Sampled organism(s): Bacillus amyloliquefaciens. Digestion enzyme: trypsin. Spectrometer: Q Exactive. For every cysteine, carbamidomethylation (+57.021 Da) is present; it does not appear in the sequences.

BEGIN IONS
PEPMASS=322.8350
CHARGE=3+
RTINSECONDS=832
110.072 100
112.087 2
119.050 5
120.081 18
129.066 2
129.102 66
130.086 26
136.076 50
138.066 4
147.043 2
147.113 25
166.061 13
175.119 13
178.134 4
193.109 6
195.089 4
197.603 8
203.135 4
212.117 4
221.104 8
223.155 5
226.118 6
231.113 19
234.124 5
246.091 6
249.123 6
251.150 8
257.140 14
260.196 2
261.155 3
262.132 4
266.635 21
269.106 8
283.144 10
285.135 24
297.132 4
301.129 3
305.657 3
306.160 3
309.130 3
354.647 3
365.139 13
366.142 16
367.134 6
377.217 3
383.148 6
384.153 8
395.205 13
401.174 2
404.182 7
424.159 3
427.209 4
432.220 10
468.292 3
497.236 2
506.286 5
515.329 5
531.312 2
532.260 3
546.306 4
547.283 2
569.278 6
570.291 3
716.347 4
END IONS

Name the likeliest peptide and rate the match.
IHFHGNNK
Match probability: 99%

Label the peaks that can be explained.
147.11 -> y1 | 261.16 -> y2 | 432.22 -> y4 | 569.28 -> y5 | 716.35 -> y6 | 427.21 -> y7++ | 251.15 -> b2 | 129.10 -> y1-H2O | 130.09 -> y1-NH3 | 223.16 -> a2 | 309.13 -> internal HGN | 110.07 -> imm. H | 120.08 -> imm. F

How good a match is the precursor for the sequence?
Calculated m/z: 322.8350; error: 0.0 ppm.

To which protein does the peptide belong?
Diaminopimelate decarboxylase (lysA, A0AAP3YBZ3), residues 105 to 112.

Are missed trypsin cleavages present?
Missed sites: 0.

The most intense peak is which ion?
m/z 110.072 is identified as imm. H, representing the immonium ion of histidine.